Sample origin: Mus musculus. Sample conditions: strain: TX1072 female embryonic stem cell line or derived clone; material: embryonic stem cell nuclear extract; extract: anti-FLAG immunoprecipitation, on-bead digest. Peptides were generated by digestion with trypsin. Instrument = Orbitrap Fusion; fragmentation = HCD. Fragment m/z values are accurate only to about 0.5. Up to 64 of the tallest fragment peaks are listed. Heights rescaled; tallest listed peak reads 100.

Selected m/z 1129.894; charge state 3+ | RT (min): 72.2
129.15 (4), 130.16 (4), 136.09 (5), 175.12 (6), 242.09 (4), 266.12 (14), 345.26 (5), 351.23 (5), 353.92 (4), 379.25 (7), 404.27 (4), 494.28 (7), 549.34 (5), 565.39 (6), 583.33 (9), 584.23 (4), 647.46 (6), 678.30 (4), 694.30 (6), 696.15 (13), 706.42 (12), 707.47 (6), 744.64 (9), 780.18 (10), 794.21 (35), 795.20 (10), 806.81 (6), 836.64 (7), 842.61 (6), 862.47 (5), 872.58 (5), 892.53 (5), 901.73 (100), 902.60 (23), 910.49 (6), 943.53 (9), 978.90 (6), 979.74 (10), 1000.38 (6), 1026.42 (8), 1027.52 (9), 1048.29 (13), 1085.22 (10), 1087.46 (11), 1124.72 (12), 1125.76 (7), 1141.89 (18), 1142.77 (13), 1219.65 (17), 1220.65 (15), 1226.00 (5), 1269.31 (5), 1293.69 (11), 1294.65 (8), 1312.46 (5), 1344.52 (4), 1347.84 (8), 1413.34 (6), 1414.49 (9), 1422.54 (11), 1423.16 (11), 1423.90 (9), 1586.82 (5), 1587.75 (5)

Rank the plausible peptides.
AGHLDAEASGLRDPPVPPATTDPFLLAESDEAK - 99%

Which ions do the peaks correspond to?
- b(3), 266.12
- a(4), 351.23
- b(4), 379.25
- b(5), 494.28
- y(5), 549.34
- b(6), 565.39
- b(13)^2+, 647.46
- y(6), 678.30
- b(7), 694.30
- b(14)^2+, 696.15
- b(15)^2+, 744.64
- b(16)^2+, 794.21
- b(17)^2+, 842.61
- y(8), 862.47
- y(17)^2+, 901.73
- b(21)^2+, 1027.52
- y(20)^2+, 1048.29
- b(22)^2+, 1085.22
- y(31)^3+, 1087.46
- b(23)-H2O^2+, 1124.72
- y(11), 1219.65
- y(11) isotope, 1220.65
- b(13), 1293.69
- b(13) isotope, 1294.65
- y(25)^2+, 1312.46
- y(26)^2+, 1347.84
- b(16), 1586.82
- b(16) isotope, 1587.75